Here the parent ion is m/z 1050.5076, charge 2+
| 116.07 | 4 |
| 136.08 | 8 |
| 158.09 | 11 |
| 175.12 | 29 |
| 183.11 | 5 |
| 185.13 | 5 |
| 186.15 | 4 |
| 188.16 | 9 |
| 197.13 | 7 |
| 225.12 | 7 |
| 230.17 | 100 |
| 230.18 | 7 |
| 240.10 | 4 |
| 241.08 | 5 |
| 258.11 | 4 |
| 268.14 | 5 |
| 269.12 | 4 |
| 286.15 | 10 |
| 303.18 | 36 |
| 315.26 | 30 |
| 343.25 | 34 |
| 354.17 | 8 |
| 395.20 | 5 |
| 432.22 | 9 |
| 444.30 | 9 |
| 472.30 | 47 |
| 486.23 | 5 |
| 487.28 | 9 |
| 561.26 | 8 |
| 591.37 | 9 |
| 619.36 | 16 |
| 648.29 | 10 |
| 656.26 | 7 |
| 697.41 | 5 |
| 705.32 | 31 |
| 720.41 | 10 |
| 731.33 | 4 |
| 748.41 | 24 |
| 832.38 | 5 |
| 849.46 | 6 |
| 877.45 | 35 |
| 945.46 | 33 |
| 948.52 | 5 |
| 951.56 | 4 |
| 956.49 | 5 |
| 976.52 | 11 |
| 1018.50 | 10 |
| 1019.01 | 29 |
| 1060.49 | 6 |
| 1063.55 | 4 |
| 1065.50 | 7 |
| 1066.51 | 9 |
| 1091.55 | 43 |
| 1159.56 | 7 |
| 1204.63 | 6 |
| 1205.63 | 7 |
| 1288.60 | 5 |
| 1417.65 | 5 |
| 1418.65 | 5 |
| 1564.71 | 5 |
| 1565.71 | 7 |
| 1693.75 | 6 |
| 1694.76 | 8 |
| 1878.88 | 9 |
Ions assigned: 175.12 (y1 +R); 303.18 (y2 +Q); 432.22 (y3 +E); 561.26 (y4 +E); 648.29 (y5 +S); 343.25 (b1 +(tmt)-I); 472.30 (b2 +E); 619.36 (b3 +F); 748.41 (b4 +E); 877.45 (b5 +E); 976.52 (b6 +V); 1091.55 (b7 +D); 1204.63 (b8 +I); 158.09 (y1-NH3); 286.15 (y2-NH3); 731.33 (y6-CH4SO); 832.38 (y7-CH4SO); 945.46 (y8-CH4SO); 1060.49 (y9-CH4SO); 1159.56 (y10-CH4SO); 1288.60 (y11-CH4SO); 1417.65 (y12-CH4SO); 1564.71 (y13-CH4SO); 1693.75 (y14-CH4SO); 315.26 (a1); 444.30 (a2); 591.37 (a3); 720.41 (a4); 849.46 (a5); 948.52 (a6); 1063.55 (a7); 1018.50 (precursor-CH4SO^2); 240.10 (int EQ-H2O); 258.11 (int EQ); 230.17 (intact tag); 1205.63 (b8 iso1); 1418.65 (y12-CH4SO iso1); 1565.71 (y13-CH4SO iso1); 1694.76 (y14-CH4SO iso1)
Match: (tmt)-IEFEEVDITM(ox)SEEQR (confidence 0.99)
Monoisotopic mass: 2098.9932 Da | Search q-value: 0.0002 | Protein: SH3 domain-binding glutamic acid-rich-like protein 2 (SH3BGRL2, Q9UJC5) | Neutral mass: 2099.001 Da | Residues the ladder does not order: T9-M10

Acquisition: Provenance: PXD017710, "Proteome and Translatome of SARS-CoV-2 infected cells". The sample was prepared from Homo sapiens. Human cells were infected with SARS-CoV-2 and their proteome and translatome were profiled at 2, 6, 10 and 24 hours after infection. Samples were multiplexed with TMT labelling, with a bridge channel of control sample, and the pooled multiplex was fractionated by high-pH reversed-phase chromatography. The sample: run type: fraction series; material: cells; fraction: 1. Proteins were proteolysed with trypsin. Acquisition details: instrument Q Exactive HF, fragmentation HCD.